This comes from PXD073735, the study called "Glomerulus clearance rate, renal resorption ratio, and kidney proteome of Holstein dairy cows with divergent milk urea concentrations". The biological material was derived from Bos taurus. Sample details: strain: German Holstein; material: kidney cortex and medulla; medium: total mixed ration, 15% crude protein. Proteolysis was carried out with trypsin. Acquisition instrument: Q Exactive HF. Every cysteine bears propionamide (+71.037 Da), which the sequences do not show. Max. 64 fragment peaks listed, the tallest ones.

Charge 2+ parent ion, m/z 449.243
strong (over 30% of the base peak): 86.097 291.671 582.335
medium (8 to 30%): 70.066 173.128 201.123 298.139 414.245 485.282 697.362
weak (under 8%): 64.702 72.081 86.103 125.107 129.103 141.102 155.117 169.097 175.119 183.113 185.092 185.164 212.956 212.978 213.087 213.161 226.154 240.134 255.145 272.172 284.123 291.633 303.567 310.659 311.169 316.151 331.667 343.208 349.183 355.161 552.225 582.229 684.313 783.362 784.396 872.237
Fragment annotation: {"P immonium": 70.07, "L/I immonium": 86.10, "internal PA-CO": 141.10, "internal PA": 169.10, "a2+": 173.13, "y1+": 175.12, "b2-H2O+": 183.11, "internal DP-CO": 185.09, "b2+": 201.12, "internal DP": 213.09, "internal PAA": 240.13, "y2-NH3+": 255.15, "y2+": 272.17, "internal DPA": 284.12, "y6++": 291.67, "b3-H2O+": 298.14, "internal PAAA": 311.17, "b3+": 316.15, "y3+": 343.21, "y7++": 349.18, "internal DPAA": 355.16, "y4+": 414.25, "y5+": 485.28, "y6+": 582.34, "y7+": 697.36, "y8+": 784.40}
Candidate: LSDPAAAPR - 0.99
Elemental formula: C38H64N12O13
Matched intensity: 90%
Observed mass: 896.471 Da